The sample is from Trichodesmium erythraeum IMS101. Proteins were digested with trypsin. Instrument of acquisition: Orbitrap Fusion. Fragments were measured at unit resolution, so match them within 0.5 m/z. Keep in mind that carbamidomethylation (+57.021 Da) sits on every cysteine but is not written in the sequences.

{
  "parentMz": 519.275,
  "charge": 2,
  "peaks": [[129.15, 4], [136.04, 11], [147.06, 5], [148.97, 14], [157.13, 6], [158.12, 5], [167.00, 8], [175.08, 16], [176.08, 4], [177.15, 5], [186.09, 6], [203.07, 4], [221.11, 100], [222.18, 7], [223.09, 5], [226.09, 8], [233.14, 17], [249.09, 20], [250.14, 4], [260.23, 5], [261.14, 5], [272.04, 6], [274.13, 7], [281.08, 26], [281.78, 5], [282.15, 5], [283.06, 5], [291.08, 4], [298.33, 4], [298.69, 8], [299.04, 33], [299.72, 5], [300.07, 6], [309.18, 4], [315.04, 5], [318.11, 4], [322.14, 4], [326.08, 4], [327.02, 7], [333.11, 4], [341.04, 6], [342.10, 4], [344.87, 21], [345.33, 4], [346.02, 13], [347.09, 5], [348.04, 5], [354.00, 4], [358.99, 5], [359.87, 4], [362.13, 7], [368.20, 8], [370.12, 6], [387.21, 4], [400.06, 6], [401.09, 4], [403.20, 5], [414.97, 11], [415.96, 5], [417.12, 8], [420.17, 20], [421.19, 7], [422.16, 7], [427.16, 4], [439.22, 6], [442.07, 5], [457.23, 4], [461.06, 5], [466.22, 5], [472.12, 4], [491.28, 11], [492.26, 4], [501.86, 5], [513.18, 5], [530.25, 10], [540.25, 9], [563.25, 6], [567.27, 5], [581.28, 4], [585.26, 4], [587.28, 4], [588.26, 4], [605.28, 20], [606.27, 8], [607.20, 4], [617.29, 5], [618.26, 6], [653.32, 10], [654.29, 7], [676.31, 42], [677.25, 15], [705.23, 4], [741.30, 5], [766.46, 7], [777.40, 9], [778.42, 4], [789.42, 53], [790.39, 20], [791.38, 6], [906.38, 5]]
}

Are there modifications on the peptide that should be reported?
No, nothing to report.

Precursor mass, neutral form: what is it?
1036.535 Da; that is (m/z − 1.00728) times 2.

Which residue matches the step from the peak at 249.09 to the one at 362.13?
Spacing 113.04 -> leucine or isoleucine (L/I), residue mass 113.08.

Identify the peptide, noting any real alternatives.
TFLANACLK
Confidence: 0.99

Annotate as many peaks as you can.
y1 147.06
y2 260.23
y3 420.17
y4 491.28
y5 605.28
y6 676.31
y7 789.42
b2 249.09
b3 362.13
b6 618.26
y3-NH3 403.20
b5-NH3 530.25
a2 221.11
y3 13C 421.19
y4 13C 492.26
y5 13C 606.27
y6 13C 677.25
y7 13C 790.39

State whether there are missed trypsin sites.
No, none.

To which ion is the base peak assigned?
The peak at m/z 221.11 is a2: the first 2 residues (TF), charge 1+, minus CO.

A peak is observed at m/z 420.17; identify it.
The peak at m/z 420.17 comes from y3, that is, the last 3 residues (CLK), charge 1+.